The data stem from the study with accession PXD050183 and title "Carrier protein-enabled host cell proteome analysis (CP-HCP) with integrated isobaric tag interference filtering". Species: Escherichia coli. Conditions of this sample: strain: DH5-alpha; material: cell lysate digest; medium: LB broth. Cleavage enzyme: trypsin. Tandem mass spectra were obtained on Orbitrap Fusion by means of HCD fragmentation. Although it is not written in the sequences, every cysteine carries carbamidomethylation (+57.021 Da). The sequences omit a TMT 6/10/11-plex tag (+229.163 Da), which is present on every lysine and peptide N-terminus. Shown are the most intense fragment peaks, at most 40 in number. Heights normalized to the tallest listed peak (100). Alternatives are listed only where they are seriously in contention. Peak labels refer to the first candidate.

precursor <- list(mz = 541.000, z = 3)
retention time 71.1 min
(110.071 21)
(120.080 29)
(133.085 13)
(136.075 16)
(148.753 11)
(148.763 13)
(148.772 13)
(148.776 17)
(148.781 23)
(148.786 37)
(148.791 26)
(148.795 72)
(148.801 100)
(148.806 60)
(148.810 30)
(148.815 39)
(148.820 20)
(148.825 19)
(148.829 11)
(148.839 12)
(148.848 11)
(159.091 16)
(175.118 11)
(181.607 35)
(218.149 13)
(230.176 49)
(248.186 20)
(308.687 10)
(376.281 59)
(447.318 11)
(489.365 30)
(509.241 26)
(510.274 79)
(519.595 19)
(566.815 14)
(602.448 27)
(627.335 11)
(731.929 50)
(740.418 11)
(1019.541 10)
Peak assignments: 376.281 y1; 489.365 y2; 602.448 y3; 1019.541 b6; 510.274 b6++; 566.815 b7++; 627.335 b3-NH3; 740.418 b4-NH3; 120.080 F immonium
First choice: ERELFDLIK (high, 90%)
PTMs: only the fixed ones | Formula: C69[13C]8H127N15[15N]2O20 | Matched intensity: 25% | Source protein: Imidazole glycerol phosphate synthase subunit HisH (hisH, P58237) | Location: 59-67 | Species: Escherichia coli | Neutral mass: 1619.978 Da | Order not fixed by the main ion series: E1-D6